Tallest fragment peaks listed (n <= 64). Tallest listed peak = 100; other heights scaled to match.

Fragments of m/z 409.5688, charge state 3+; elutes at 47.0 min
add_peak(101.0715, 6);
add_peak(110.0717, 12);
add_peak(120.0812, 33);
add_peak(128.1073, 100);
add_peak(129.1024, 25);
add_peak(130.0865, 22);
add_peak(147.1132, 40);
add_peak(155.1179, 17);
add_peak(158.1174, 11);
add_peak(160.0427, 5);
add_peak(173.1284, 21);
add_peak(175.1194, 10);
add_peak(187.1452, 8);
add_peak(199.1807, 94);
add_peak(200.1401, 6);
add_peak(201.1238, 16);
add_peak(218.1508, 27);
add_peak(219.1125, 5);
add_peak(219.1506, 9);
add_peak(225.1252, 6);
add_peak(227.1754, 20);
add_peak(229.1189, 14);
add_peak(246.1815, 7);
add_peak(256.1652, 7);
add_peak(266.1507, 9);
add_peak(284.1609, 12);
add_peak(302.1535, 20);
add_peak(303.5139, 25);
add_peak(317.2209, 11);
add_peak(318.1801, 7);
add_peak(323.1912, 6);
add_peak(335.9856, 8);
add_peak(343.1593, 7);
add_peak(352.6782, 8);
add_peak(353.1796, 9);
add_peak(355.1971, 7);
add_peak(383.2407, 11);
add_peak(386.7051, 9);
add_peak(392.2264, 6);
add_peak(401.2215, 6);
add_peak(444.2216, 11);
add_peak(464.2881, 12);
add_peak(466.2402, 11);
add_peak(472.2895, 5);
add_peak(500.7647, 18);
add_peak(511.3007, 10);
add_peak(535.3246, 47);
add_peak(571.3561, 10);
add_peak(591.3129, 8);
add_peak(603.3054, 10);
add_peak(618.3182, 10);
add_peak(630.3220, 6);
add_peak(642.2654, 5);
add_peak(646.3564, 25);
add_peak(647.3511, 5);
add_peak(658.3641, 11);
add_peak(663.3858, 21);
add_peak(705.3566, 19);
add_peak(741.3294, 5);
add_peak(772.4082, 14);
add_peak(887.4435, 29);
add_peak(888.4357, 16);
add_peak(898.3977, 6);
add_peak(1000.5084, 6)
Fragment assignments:
| m/z | ion |
|---|---|
| 101.0715 | immonium Q |
| 110.0717 | immonium H |
| 120.0812 | immonium F |
| 129.1024 | y(1)-18 |
| 130.0865 | y(1)-17 |
| 147.1132 | y(1) |
| 199.1807 | a(2) |
| 227.1754 | b(2) |
| 246.1815 | y(2) |
| 343.1593 | internal-LDN |
| 383.2407 | y(3) |
| 386.7051 | y(6)^2 |
| 444.2216 | y(7)^2 |
| 500.7647 | y(8)^2 |
| 511.3007 | y(4) |
| 658.3641 | y(5) |
| 772.4082 | y(6) |
| 887.4435 | y(7) |
| 1000.5084 | y(8) |
Shortlist:
* LLLDNFQHVK (very strong)
Modifications: none
Molecular formula: C57H91N15O15
Theoretical neutral mass: 1225.6819 Da
Precursor mass error: +2.2 ppm
Cleavages seen: 8 of 9
From protein: Aminodeoxyfutalosine synthase (mqnE, A0ABT6TD64)
Position in protein: 285-294

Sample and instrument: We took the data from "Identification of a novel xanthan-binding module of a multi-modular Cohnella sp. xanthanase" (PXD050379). Species sampled: Cohnella sp. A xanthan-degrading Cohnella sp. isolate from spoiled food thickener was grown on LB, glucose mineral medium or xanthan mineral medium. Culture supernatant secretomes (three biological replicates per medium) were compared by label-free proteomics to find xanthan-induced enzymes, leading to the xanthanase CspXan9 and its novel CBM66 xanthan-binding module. Conditions of this sample: strain: 56 VKM B-36720; genome: JAZDQE000000000; material: culture supernatant (secretome); extract: in-gel tryptic digest. The peptides come from proteins digested with trypsin. Spectra were acquired by HCD fragmentation; the instrument was Q Exactive HF.